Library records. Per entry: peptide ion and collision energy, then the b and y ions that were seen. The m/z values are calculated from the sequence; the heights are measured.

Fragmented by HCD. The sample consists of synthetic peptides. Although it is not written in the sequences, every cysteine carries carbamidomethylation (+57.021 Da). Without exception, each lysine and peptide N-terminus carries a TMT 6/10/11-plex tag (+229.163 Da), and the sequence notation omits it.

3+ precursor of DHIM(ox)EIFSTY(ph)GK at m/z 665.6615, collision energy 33
298.1737 5 b3²⁺
345.1971 3 b1
371.6914 25 b4²⁺
376.2757 11 y1
389.1909 19 y4²⁺
432.7069 17 y5²⁺
433.2972 25 y2
436.2127 100 b5²⁺
482.2561 11 b2
492.7547 40 b6²⁺
506.2411 6 y6²⁺
566.2889 8 b7²⁺
595.3401 11 b3
609.8049 2 b8²⁺
660.3288 4 b9²⁺
676.3268 26 y3
742.3755 3 b4
777.3745 18 y4
864.4066 32 y5
871.4181 9 b5
984.5022 8 b6
1011.4750 19 y6
1131.5706 5 b7

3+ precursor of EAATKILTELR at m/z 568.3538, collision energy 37
175.1190 70 y1
288.2030 39 y2
359.2128 11 b1
430.2499 7 b2
480.2999 36 b5²⁺
501.2870 5 b3
518.2933 5 y4
536.8420 33 b6²⁺
593.3840 25 b7²⁺
601.8871 7 y8²⁺
631.3774 9 y5
637.4057 4 y9²⁺
643.9078 21 b8²⁺
672.9243 28 y10²⁺
708.4291 100 b9²⁺
744.4614 10 y6
764.9712 28 b10²⁺

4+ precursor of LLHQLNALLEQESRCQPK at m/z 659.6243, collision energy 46
297.2023 20 b3²⁺
343.2543 60 b1
361.2315 60 b4²⁺
376.2757 11 y1
417.7736 9 b5²⁺
456.3383 100 b2
459.2631 1 y5²⁺
473.3285 35 y2
474.7950 14 b6²⁺
502.7791 8 y6²⁺
510.3136 10 b7²⁺
567.3004 1 y7²⁺
593.3973 48 b3
601.3871 2 y3
631.3297 6 y8²⁺
695.8510 4 y9²⁺
721.4558 4 b4
752.3930 5 y10²⁺
761.4177 4 y4
808.9350 2 y11²⁺
844.4536 1 y12²⁺

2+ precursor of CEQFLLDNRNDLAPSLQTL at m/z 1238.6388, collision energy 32
361.2082 11 y3
390.2009 18 b1
519.2435 34 b2
647.3020 25 b3
658.3770 57 y6
729.4141 19 y7
794.3704 44 b4
817.8934 100 b11²⁺
874.4354 18 b12²⁺
907.4545 37 b5
909.9539 53 b13²⁺
958.4803 20 b14²⁺
1001.9963 20 b15²⁺
1020.5386 24 b6
1058.5383 27 b16²⁺
1122.5676 53 b17²⁺
1135.5656 98 b7
1173.0916 18 b18²⁺
1341.7122 62 y12

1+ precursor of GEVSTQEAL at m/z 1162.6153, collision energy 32
132.1019 2 y1
287.1917 12 b1
416.2343 76 b2
515.3027 75 b3
602.3347 62 b4
703.3824 45 b5
831.4410 62 b6
960.4836 100 b7
1031.5206 52 b8

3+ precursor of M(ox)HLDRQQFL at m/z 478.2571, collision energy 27
132.1019 20 y1
257.6359 16 b2²⁺
279.1703 17 y2
314.1779 6 b3²⁺
371.6914 4 b4²⁺
377.2056 2 b1
449.7419 4 b5²⁺
460.2534 2 y7²⁺
513.7712 8 b6²⁺
514.2645 24 b2
577.8005 100 b7²⁺
651.3347 40 b8²⁺
691.3886 3 y5
806.4155 16 y6
919.4996 6 y7

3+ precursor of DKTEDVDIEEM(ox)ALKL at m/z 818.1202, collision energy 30
345.1971 9 b1
351.7312 2 b2²⁺
402.2550 1 b3²⁺
466.7763 7 b4²⁺
489.3598 26 y2
524.2898 59 b5²⁺
573.8240 11 b6²⁺
602.4438 19 y3
631.3375 100 b7²⁺
673.4810 21 y4
687.8795 31 b8²⁺
703.3941 1 y10²⁺
752.4008 43 b9²⁺
816.9221 40 b10²⁺
820.5164 6 y5
890.4398 16 b11²⁺
925.9583 12 b12²⁺
949.5590 8 y6
982.5004 5 b13²⁺
1047.5723 3 b5
1054.5817 3 y14²⁺
1078.6016 6 y7
1146.6406 2 b6
1191.6857 6 y8
1261.6676 5 b7
1374.7517 3 b8
1405.7810 3 y10
1503.7943 2 b9

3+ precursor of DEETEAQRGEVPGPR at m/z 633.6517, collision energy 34
175.1190 17 y1
213.6266 6 y4²⁺
272.1717 4 y2
329.1932 4 y3
345.1971 16 b1
426.2459 41 y4
434.2434 5 y8²⁺
474.2397 10 b2
498.2727 4 y9²⁺
525.3143 36 y5
533.7913 100 y10²⁺
594.7883 23 b8²⁺
598.3126 3 y11²⁺
603.2823 27 b3
623.2991 5 b9²⁺
648.8364 46 y12²⁺
654.3569 5 y6
687.8204 83 b10²⁺
704.3300 12 b4
711.3784 29 y7
713.3577 15 y13²⁺
737.3546 51 b11²⁺
777.8790 23 y14²⁺
785.8810 2 b12²⁺
814.3917 28 b13²⁺
833.3726 32 b5
862.9181 11 b14²⁺
904.4097 8 b6
1032.4683 3 b7

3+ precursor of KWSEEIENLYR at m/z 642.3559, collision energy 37
175.1190 52 y1
294.2177 20 b1²⁺
338.1823 6 y2
387.2574 12 b2²⁺
430.7733 17 b3²⁺
451.2664 5 y3
495.2946 24 b4²⁺
559.8160 66 b5²⁺
565.3093 26 y4
587.4281 6 b1
616.3580 38 b6²⁺
680.8793 72 b7²⁺
694.3519 16 y5
737.9008 100 b8²⁺
773.5074 2 b2
794.4427 24 b9²⁺
807.4359 19 y6
875.9744 17 b10²⁺
936.4785 16 y7
989.5820 2 b4
1065.5211 9 y8
1118.6246 4 b5
1152.5531 17 y9
1231.7087 1 b6
1338.6324 19 y10
1360.7513 1 b7
1474.7942 2 b8

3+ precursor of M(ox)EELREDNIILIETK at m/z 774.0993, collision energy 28
376.2757 29 y1
377.2056 4 b1
416.7707 2 y5²⁺
452.7416 5 b5²⁺
477.3234 59 y2
506.2482 4 b2
517.2629 6 b6²⁺
574.7764 100 b7²⁺
606.3660 68 y3
631.7979 14 b8²⁺
635.2908 21 b3
688.3399 38 b9²⁺
719.4501 65 y4
744.8819 89 b10²⁺
801.4240 78 b11²⁺
832.5341 55 y5
843.5036 51 y12²⁺
857.9660 33 b12²⁺
908.0249 6 y13²⁺
922.4873 24 b13²⁺
945.6182 17 y6
972.5462 8 y14²⁺
1058.7023 4 y7
1172.7452 25 y8

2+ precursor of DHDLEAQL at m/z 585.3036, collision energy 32
132.1019 4 y1
260.1605 11 y2
331.1976 3 y3
345.1971 6 b1
355.6872 43 b4²⁺
420.2085 100 b5²⁺
455.7270 70 b6²⁺
482.2561 9 b2
519.7563 15 b7²⁺
597.2830 47 b3
710.3671 21 b4
839.4097 45 b5
910.4468 34 b6
1038.5054 3 b7

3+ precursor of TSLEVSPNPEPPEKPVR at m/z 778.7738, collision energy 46
175.1190 19 y1
331.2179 19 b1
364.7527 3 y4²⁺
371.2401 12 y3
418.2499 41 b2
477.8003 4 y6²⁺
526.3267 7 y7²⁺
531.3340 39 b3
660.3766 100 b4
728.4980 10 y4
759.4450 23 b5
846.4770 15 b6
857.5406 1 y5
954.5934 7 y6
1051.6461 18 y7
1057.5728 3 b8
1277.7415 2 y9

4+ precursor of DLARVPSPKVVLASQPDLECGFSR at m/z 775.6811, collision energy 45
175.1190 100 y1
262.1510 16 y2
343.2133 37 b4²⁺
345.1971 70 b1
409.2194 17 y3
458.2812 44 b2
466.2408 31 y4
507.9888 34 b10³⁺
529.3184 27 b3
541.0115 45 b11³⁺
578.7062 29 b12³⁺
602.3853 21 b13³⁺
626.2715 67 y5
631.3959 24 b14³⁺
685.4194 13 b4
711.9453 64 b9²⁺
755.3141 40 y6
761.4795 56 b10²⁺
811.0137 54 b11²⁺
867.5557 22 b12²⁺
868.3982 80 y7
903.0743 15 b13²⁺
946.5903 11 b14²⁺
983.4251 34 y8
1080.4779 61 y9

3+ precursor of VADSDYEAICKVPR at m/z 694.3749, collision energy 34
175.1190 20 y1
272.1717 26 y2
329.2386 25 b1
364.7527 6 y4²⁺
371.2401 4 y3
400.2757 11 b2
444.7680 6 y5²⁺
501.3100 4 y6²⁺
515.3027 42 b3
536.8286 42 y7²⁺
601.3499 9 y8²⁺
602.3347 8 b4
682.8815 100 y9²⁺
717.3616 80 b5
783.9110 50 y11²⁺
841.4245 11 y12²⁺
855.9423 15 b11²⁺
876.9431 29 y13²⁺
880.4250 15 b6
888.5287 13 y5
905.4765 13 b12²⁺
954.0029 10 b13²⁺
1001.6127 7 y6
1009.4676 15 b7
1072.6499 7 y7
1080.5046 12 b8